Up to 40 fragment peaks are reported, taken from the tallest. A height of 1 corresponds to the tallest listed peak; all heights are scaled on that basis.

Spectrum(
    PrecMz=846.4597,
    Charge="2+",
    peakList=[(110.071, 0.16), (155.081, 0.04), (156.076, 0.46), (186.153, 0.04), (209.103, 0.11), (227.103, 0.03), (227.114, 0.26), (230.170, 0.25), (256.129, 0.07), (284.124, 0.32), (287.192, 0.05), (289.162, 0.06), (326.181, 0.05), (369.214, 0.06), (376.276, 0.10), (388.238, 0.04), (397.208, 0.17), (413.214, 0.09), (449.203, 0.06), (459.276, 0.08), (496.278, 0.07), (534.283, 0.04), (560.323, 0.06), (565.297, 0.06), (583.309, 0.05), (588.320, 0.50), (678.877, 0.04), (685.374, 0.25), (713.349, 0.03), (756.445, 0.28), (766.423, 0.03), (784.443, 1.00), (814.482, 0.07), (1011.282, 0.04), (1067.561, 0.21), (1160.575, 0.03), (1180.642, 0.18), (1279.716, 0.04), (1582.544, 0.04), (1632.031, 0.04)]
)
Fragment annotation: 156.08 y1+ +H, 227.11 y2+ +A, 326.18 y3+ +V, 413.21 y4+ +S, 287.19 b1+ +[TMT6plex]-G, 388.24 b2+ +T, 459.28 b3+ +A, 588.32 b4+ +E, 685.37 b5+ +P, 784.44 b6+ +V, 1067.56 b9+ +PGE, 1180.64 b10+ +L, 1279.72 b11+ +V, 209.10 y2-H2O+, 397.21 y8-H2O++, 766.42 b6-H2O+, 560.32 a4+, 756.45 a6+, 155.08 internal PG, 227.10 internal EP, 284.12 internal PGE, 496.28 internal PGELV, 583.31 internal PGELVS, 110.07 imm H, 230.17 whole tag
Peptide candidates:
1. [TMT6plex]-GTAEPVPGELVSVAH: 99%
Elemental formula: C72[13C]4H123N18[15N]O24
Calculated mass: 1690.9093 Da
Error: -2.6 ppm
Backbone bonds with an ion: 12 of 14
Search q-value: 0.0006
Order not fixed by the main ion series: P7-E9

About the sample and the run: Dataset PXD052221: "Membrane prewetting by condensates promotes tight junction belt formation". Organism: Canis lupus familiaris. Experimental condition: strain: MDCK-II. Proteins were subjected to digestion with trypsin. MS used: Orbitrap Fusion Lumos.